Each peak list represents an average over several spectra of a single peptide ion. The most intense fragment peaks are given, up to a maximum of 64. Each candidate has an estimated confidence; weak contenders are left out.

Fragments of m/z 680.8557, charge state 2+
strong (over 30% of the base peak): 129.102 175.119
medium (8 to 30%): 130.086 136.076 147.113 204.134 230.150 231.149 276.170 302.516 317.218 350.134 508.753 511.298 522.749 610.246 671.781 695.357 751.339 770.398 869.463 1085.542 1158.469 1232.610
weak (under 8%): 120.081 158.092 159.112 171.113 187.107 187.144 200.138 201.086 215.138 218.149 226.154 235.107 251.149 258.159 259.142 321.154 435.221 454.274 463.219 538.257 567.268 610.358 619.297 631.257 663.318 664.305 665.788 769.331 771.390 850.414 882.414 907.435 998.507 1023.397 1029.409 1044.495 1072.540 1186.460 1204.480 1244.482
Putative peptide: KFSEVC[+57.0215]VGHLGK
Confidence in the match: almost certain
Modifications: carbamidomethylation on C6
Molecular formula: C60H97N17O17S
Bonds covered: 11 of 11
From protein: Respiratory nitrate reductase 1 alpha chain (narG, P09152)
Position in protein: 833-844
Species: Escherichia coli
Peaks accounted for: 147.113 -> y(1) | 204.134 -> y(2) | 317.218 -> y(3) | 454.274 -> y(4) | 511.298 -> y(5) | 610.358 -> y(6) | 770.398 -> y(7) | 869.463 -> y(8) | 998.507 -> y(9) | 1085.542 -> y(10) | 1232.610 -> y(11) | 276.170 -> b(2) | 751.339 -> b(6) | 850.414 -> b(7) | 907.435 -> b(8) | 1044.495 -> b(9) | 522.749 -> b(9) 2+ | 129.102 -> y(1)-H2O | 130.086 -> y(1)-NH3 | 187.107 -> y(2)-NH3 | 258.159 -> b(2)-H2O | 259.142 -> b(2)-NH3 | 463.219 -> int. FSEV | 120.081 -> immonium F | 771.390 -> y(7) M+1

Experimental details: Origin (species): Escherichia coli. Spectra were acquired by HCD fragmentation.